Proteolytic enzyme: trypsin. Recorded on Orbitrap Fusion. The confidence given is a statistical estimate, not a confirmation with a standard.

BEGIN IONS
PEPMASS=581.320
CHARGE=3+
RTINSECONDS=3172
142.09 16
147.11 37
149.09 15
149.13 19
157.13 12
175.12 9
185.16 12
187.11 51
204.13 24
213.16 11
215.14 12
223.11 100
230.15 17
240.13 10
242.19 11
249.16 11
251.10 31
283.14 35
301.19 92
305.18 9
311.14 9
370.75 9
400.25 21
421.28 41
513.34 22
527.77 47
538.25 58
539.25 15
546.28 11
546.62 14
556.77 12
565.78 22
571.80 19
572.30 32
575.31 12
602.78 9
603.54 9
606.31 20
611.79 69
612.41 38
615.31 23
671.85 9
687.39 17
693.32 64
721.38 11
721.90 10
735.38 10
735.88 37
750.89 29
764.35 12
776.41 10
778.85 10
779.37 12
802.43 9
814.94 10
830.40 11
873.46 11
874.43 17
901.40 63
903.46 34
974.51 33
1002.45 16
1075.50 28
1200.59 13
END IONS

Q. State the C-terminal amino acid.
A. Lysine, K.

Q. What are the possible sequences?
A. LKDHYEDTKVIVPGK [99%]

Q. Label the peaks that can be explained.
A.
301.19 → y3
901.40 → b7
187.11 → y2-NH3
421.28 → y8++
612.41 → y6
147.11 → y1
750.89 → y13++
204.13 → y2
615.31 → b10++
513.34 → y5
565.78 → b9++
400.25 → y4
606.31 → b10-H2O++
1002.45 → b8
575.31 → precursor-H2O+++
556.77 → b9-H2O++
242.19 → b2
721.38 → b12++
814.94 → y14++
671.85 → b11++
370.75 → y7++

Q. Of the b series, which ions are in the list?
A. b2, b7, b8, b9, b10, b11 and b12.

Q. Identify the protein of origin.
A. Beta sliding clamp (ABID13_005364, A0A3E2V1K6, Enterocloster citroniae), residues 185 to 199.